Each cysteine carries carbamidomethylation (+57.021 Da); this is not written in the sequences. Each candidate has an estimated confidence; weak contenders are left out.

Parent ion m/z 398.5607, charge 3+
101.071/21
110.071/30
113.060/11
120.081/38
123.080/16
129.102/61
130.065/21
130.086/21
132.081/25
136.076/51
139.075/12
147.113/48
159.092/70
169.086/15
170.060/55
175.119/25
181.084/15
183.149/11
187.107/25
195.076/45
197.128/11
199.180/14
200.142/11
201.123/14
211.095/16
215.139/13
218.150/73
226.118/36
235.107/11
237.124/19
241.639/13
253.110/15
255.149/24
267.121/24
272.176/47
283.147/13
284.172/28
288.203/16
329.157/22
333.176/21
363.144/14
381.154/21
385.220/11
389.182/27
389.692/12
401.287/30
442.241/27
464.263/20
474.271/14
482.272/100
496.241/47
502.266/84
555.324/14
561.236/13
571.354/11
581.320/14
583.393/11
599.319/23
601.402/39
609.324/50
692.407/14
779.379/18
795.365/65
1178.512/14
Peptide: LPQYPLPTHK
P(correct): 99%
PTMs: none
Monoisotopic mass: 1192.6604 Da
Mass error: -0.1 ppm
Intensity explained: 33%
Cleavages seen: 6 of 9
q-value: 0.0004
Residues the ladder does not order: L1-Y4
Annotated peaks: 147.11 -> y1+ +K, 284.17 -> y2+ +H, 385.22 -> y3+ +T, 482.27 -> y4+ +P, 241.64 -> y4++, 692.41 -> y6+ +PL, 502.27 -> b4+, 599.32 -> b5+ +P, 129.10 -> y1-H2O+, 130.09 -> y1-NH3+, 464.26 -> y4-H2O+, 183.15 -> a2+, 474.27 -> a4+, 389.18 -> PQY internal, 101.07 -> immonium Q, 110.07 -> immonium H, 136.08 -> immonium Y

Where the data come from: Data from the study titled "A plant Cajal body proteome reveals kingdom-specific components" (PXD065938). Sample species: Nicotiana benthamiana. Recorded for this sample: material: leaf nuclear fractions and isolated Cajal bodies; extract: fluorescence-activated sorted nuclei and particles, crosslink reversed; method: label-free, Orbitrap Exploris 480, top20 HCD; pooled peak list. Digestion of the proteins employed trypsin. The peak lists were processed by MaxQuant, which moves fragments of known charge to their 1+ m/z.